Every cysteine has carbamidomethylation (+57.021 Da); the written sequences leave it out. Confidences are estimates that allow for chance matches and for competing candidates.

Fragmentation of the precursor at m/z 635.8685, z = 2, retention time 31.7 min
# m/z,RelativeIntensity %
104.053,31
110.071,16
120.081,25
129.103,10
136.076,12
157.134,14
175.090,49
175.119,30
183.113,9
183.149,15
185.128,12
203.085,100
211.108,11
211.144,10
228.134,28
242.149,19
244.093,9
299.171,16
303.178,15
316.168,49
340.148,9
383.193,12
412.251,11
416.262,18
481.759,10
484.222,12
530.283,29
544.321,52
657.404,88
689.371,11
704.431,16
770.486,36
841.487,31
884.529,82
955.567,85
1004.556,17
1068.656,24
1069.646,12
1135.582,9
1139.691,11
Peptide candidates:
1. MALANLLQIQR	0.99
Bond coverage: 10 of 10
Protein: RNA transcription, translation and transport factor protein (RTRAF, Q9Y224)
Position in protein: 135-145
Precursor neutral mass: 1269.722 Da
Residues the ladder does not order: none
Explained peaks: 203.085 is b2, 657.404 is y5, 955.567 is y8, 884.529 is y7, 544.321 is y4, 316.168 is b3, 175.090 is a2, 770.486 is y6, 104.053 is Imm-M, 175.119 is y1, 228.134 is int(NL), 1068.656 is y9, 242.149 is int(LQ), 416.262 is y3, 299.171 is int(LAN), 303.178 is y2, 157.134 is int(AL-CO), 185.128 is int(AL), 484.222 is b5-NH3, 1139.691 is y10

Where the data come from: The origin of the sample is Homo sapiens. Recorded for this sample: run type: fraction series; strain: Hep3B; material: cells; health: hepatocellular carcinoma; method: Q Exactive, data-dependent LC-MS/MS; fraction: fraction 21. The data were collected using HCD fragmentation.